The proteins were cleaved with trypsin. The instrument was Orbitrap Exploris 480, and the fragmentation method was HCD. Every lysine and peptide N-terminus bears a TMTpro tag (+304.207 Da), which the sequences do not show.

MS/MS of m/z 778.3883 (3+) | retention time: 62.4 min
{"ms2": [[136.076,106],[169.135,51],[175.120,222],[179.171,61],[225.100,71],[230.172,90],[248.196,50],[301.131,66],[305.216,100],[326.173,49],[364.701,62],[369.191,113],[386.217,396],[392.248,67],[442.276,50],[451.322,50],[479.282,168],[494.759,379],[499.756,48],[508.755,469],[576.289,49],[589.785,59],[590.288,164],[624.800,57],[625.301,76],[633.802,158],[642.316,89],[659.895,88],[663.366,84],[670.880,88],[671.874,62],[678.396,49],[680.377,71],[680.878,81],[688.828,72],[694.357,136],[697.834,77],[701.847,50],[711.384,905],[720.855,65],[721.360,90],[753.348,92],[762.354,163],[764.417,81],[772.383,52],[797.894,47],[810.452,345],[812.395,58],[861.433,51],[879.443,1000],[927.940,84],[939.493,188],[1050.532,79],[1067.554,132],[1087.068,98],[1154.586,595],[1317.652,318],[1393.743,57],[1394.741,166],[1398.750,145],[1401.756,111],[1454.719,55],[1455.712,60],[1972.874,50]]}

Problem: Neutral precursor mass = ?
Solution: The value is 2332.143 Da, the product of (m/z − 1.00728) and 3.

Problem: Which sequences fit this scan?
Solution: SSPSTDHYSQEVPVEPNR (confidence 99%)

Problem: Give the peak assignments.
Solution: Y immonium = 136.076, y1 = 175.120, int(HY) = 301.131, whole tag = 305.216, int(EVP) = 326.173, y3-NH3 = 369.191, y3 = 386.217, b1 = 392.248, b2 = 479.282, b7++ = 508.755, b8++ = 590.288, b9-H2O++ = 624.800, b9-H2O++ 13C = 625.301, b9++ = 633.802, b4 = 663.366, b10-H2O++ = 688.828, y6-NH3 = 694.357, b10++ = 697.834, y6 = 711.384, b11-H2O++ = 753.348, b11++ = 762.354, b5 = 764.417, precursor-H2O+++ = 772.383, y7 = 810.452, b6-H2O = 861.433, b6 = 879.443, y16++ = 927.940, y8 = 939.493, y9-NH3 = 1050.532, y9 = 1067.554, y10 = 1154.586, y11 = 1317.652, y12 = 1454.719, y12 13C = 1455.712

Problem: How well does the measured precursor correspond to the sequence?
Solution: Error +7.5 ppm vs. calculated m/z 778.3825.

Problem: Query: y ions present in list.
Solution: y1, y3, y6, y7, y8, y9, y10, y11, y12 and y16.

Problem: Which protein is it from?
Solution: Protein Shroom2 (Shroom2, A2ALU4), residues 959 to 976.

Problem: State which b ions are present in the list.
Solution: b1, b2, b4, b5, b6, b7, b8, b9, b10 and b11.